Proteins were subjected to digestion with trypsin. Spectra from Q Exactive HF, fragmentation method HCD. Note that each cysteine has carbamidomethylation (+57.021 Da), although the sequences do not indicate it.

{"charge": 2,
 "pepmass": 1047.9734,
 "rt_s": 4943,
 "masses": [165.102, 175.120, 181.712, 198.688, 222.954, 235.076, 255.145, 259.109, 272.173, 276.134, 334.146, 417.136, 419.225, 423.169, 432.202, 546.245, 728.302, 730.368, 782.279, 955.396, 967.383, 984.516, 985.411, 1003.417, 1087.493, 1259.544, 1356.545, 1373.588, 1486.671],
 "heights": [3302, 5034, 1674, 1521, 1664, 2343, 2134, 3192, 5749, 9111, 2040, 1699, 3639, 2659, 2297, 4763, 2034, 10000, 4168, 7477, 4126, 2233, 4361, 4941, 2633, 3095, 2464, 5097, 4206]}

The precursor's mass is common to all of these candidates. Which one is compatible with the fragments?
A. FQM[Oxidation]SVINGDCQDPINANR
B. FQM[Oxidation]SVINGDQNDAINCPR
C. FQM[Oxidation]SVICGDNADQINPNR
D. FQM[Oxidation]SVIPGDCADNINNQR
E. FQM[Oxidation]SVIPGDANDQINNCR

Answer: B, FQM[Oxidation]SVINGDQNDAINCPR.

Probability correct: 99%
Interpreted peaks: 175.120 [y1 +R]; 272.173 [y2 +P]; 432.202 [y3 +C]; 546.245 [y4 +N]; 730.368 [y6 +AI]; 1087.493 [y9 +QND]; 1259.544 [y11 +GD]; 1373.588 [y12 +N]; 1486.671 [y13 +I]; 276.134 [b2 +FQ]; 423.169 [b3 +M[Oxidation]]; 255.145 [y2-NH3]; 259.109 [b2-NH3]; 235.076 [M[Oxidation]S internal]; 334.146 [M[Oxidation]SV internal]